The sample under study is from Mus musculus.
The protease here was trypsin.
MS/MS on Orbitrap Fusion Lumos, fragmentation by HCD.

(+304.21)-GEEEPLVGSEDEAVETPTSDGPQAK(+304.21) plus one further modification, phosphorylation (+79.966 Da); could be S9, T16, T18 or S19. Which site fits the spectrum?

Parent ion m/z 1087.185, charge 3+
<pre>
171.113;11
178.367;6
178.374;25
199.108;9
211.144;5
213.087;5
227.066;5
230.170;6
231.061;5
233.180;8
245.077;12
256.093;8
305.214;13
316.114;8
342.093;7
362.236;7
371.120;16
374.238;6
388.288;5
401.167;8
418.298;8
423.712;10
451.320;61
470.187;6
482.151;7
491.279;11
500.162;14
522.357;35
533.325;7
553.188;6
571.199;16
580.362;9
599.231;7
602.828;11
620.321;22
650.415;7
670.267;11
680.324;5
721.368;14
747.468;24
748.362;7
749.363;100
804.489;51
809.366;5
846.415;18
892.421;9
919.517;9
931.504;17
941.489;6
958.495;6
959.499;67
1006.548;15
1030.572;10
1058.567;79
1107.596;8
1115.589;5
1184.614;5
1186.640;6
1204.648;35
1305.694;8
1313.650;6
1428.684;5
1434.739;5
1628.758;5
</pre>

What is seen for y10 at 1305.694 and y11 at 1434.739 fits S9 and does not fit T16. Modification at S9 explains y9^2 at 602.828, y9 at 1204.648 and y10 at 1305.694; modification at T18 does not. Fits S9, not S19: y9^2 at 602.828, y7 at 1006.548 and y9 at 1204.648. S9 is the site: (+304.21)-GEEEPLVGS(+79.97)EDEAVETPTSDGPQAK(+304.21).

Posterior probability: 0.99
Peak labels:
451.320: y1
522.357: y2
650.415: y3
747.468: y4
374.238: y4^2
804.489: y5
919.517: y6
1006.548: y7
1107.596: y8
1204.648: y9
602.828: y9^2
1305.694: y10
1434.739: y11
362.236: b1
491.279: b2
620.321: b3
749.363: b4
846.415: b5
959.499: b6
1058.567: b7
1115.589: b8
1186.640: y9-H2O
941.489: b6-H2O
1184.614: b9-H3PO4
1313.650: b10-H3PO4
1428.684: b11-H3PO4
1628.758: b13-H3PO4
721.368: a4
931.504: a6
1030.572: a7
171.113: AV internal
199.108: TP internal
211.144: PL internal
227.066: ED-H2O internal
245.077: ED internal
316.114: DEA internal
401.167: PTSD internal
305.214: intact tag